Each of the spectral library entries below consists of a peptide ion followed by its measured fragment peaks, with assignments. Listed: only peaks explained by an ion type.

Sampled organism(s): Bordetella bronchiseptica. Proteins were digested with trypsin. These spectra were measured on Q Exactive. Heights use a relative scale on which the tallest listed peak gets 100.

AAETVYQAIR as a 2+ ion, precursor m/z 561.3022
- m/z 650.362 (I=100) [y5]
- m/z 143.082 (I=66) [b2]
- m/z 115.087 (I=62) [a2]
- m/z 175.119 (I=52) [y1]
- m/z 850.479 (I=42) [y7]
- m/z 749.429 (I=37) [y6]
- m/z 102.055 (I=32) [immonium E]
- m/z 136.076 (I=30) [immonium Y]
- m/z 487.300 (I=30) [y4]
- m/z 355.161 (I=23) [b4-H2O]
- m/z 979.519 (I=20) [y8]
- m/z 359.241 (I=20) [y3]
- m/z 213.087 (I=19) [int. ET-H2O]
- m/z 272.124 (I=15) [b3]
- m/z 292.129 (I=10) [int. YQ]
- m/z 173.129 (I=9) [int. TV-CO]
- m/z 201.124 (I=9) [int. TV]
- m/z 288.202 (I=8) [y2]
- m/z 200.103 (I=8) [int. QA]
- m/z 201.087 (I=8) [int. AE]
- m/z 470.274 (I=8) [y4-NH3]
- m/z 158.092 (I=7) [y1-NH3]
- m/z 363.166 (I=7) [int. YQA]
- m/z 271.177 (I=7) [y2-NH3]
- m/z 633.336 (I=6) [y5-NH3]
- m/z 231.098 (I=6) [int. ET]
- m/z 961.520 (I=6) [y8-H2O]
Confidence: very high, 99%

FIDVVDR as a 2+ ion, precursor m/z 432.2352
- m/z 120.081 (I=100) [immonium F]
- m/z 603.310 (I=46) [y5]
- m/z 175.119 (I=29) [y1]
- m/z 233.166 (I=27) [a2]
- m/z 488.281 (I=15) [y4]
- m/z 273.118 (I=9) [y2-NH3]
- m/z 215.102 (I=6) [int. DV]
- m/z 389.212 (I=5) [y3]
- m/z 158.093 (I=4) [y1-NH3]
- m/z 187.107 (I=4) [int. DV-CO]
- m/z 716.397 (I=4) [y6]
- m/z 372.187 (I=4) [y3-NH3]
- m/z 290.145 (I=4) [y2]
- m/z 261.159 (I=4) [b2]
- m/z 376.187 (I=3) [b3]
Confidence: very high, 99%

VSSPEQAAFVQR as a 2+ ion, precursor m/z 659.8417
- m/z 120.081 (I=100) [immonium F]
- m/z 819.447 (I=70) [y7]
- m/z 691.390 (I=69) [y6]
- m/z 175.119 (I=65) [y1]
- m/z 620.349 (I=42) [y5]
- m/z 1045.541 (I=40) [y9]
- m/z 101.072 (I=39) [immonium Q]
- m/z 355.161 (I=34) [int. PEQ]
- m/z 948.493 (I=30) [y8]
- m/z 169.097 (I=30) [b2-H2O]
- m/z 102.056 (I=28) [immonium E]
- m/z 549.314 (I=28) [y4]
- m/z 523.275 (I=21) [y9^2]
Confidence: very high, 99%

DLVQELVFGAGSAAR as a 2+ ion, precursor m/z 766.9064
- m/z 736.374 (I=100) [y8]
- m/z 229.118 (I=77) [b2]
- m/z 835.442 (I=69) [y9]
- m/z 201.123 (I=67) [a2]
- m/z 589.306 (I=59) [y7]
- m/z 948.526 (I=40) [y10]
- m/z 258.108 (I=31) [int. QE]
- m/z 1077.570 (I=29) [y11]
- m/z 228.134 (I=25) [int. VQ]
- m/z 1205.626 (I=25) [y12]
- m/z 175.119 (I=25) [y1]
- m/z 461.246 (I=22) [y5]
- m/z 585.289 (I=21) [b5]
- m/z 328.187 (I=20) [b3]
- m/z 371.192 (I=15) [int. QEL]
- m/z 357.176 (I=13) [int. VQE]
- m/z 532.285 (I=13) [y6]
- m/z 456.246 (I=12) [b4]
- m/z 101.072 (I=10) [immonium Q]
- m/z 470.260 (I=8) [int. LVQE]
- m/z 120.081 (I=8) [immonium F]
- m/z 240.098 (I=6) [int. QE-H2O]
- m/z 698.375 (I=6) [b6]
- m/z 158.092 (I=6) [y1-NH3]
- m/z 404.225 (I=6) [y4]
- m/z 594.311 (I=5) [y12-H2O^2]
- m/z 1188.601 (I=5) [y12-NH3]
- m/z 230.115 (I=5) [int. SAA]
- m/z 572.279 (I=5) [y7-NH3]
- m/z 246.156 (I=4) [y2]
- m/z 353.184 (I=4) [int. QEL-H2O]
Confidence: very high, 99%

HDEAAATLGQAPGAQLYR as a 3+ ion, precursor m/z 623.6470
- m/z 804.436 (I=100) [y7]
- m/z 175.119 (I=45) [y1]
- m/z 110.072 (I=41) [immonium H]
- m/z 136.076 (I=35) [immonium Y]
- m/z 678.286 (I=32) [b7-H2O]
- m/z 101.072 (I=29) [immonium Q]
- m/z 696.293 (I=29) [b7]
- m/z 707.389 (I=26) [y6]
- m/z 595.247 (I=25) [b6]
- m/z 524.206 (I=23) [b5]
- m/z 186.087 (I=21) [int. GQ]
- m/z 253.093 (I=20) [b2]
- m/z 215.139 (I=18) [int. TL]
- m/z 875.470 (I=18) [y8]
- m/z 155.081 (I=17) [int. PG]
- m/z 226.119 (I=17) [int. APG]
- m/z 102.055 (I=15) [immonium E]
- m/z 453.171 (I=14) [b4]
- m/z 650.358 (I=14) [y5]
- m/z 1060.537 (I=14) [y10]
- m/z 402.724 (I=13) [y7^2]
- m/z 173.092 (I=13) [int. AT]
- m/z 197.128 (I=13) [int. TL-H2O]
- m/z 354.178 (I=11) [int. GQAP]
- m/z 171.113 (I=11) [int. LG]
Confidence: very high, 99%

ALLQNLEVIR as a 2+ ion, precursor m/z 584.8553
- m/z 157.133 (I=100) [a2]
- m/z 185.128 (I=97) [b2]
- m/z 175.119 (I=75) [y1]
- m/z 743.439 (I=67) [y6]
- m/z 984.588 (I=38) [y8]
- m/z 387.267 (I=34) [y3]
- m/z 288.201 (I=23) [y2]
- m/z 357.176 (I=22) [int. NLE]
- m/z 516.316 (I=19) [y4]
Confidence: very high, 99%